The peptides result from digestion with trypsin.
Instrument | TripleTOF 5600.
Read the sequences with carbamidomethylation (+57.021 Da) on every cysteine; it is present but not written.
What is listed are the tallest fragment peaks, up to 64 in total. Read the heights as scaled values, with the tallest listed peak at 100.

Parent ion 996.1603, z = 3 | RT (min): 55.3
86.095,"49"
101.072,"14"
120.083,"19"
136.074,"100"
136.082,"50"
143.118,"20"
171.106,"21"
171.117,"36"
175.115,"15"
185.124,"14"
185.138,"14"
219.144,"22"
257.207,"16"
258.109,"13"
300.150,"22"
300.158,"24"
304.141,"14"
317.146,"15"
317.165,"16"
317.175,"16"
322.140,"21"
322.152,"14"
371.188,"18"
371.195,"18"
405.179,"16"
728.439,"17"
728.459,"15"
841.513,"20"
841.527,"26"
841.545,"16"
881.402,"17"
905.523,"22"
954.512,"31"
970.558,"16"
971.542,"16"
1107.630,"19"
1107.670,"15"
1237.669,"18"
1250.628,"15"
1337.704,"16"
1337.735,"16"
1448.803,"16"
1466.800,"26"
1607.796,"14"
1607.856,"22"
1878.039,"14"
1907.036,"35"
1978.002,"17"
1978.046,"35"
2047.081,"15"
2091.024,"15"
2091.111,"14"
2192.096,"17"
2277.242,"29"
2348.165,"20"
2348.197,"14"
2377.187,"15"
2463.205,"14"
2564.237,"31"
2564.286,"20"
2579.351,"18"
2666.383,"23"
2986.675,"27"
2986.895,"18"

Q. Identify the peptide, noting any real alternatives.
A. TGYTTDADALAWLAAQTEHELPVLMLR (0.99)

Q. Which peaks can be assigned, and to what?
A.
| m/z | ion |
|---|---|
| 86.095 | immonium L/I |
| 136.074 | immonium Y |
| 175.115 | y1 |
| 258.109 | internal ADA |
| 322.140 | b3 |
| 371.188 | internal ADAL |
| 405.179 | b4-H2O |
| 728.439 | y6 |
| 841.527 | y7 |
| 970.558 | y8 |
| 1107.630 | y9 |
| 1337.735 | y11 |
| 1607.856 | y14 |
| 1907.036 | y16 |
| 1978.046 | y17 |
| 2091.111 | y18 |
| 2277.242 | y20 |
| 2348.197 | y21 |
| 2564.286 | y23 |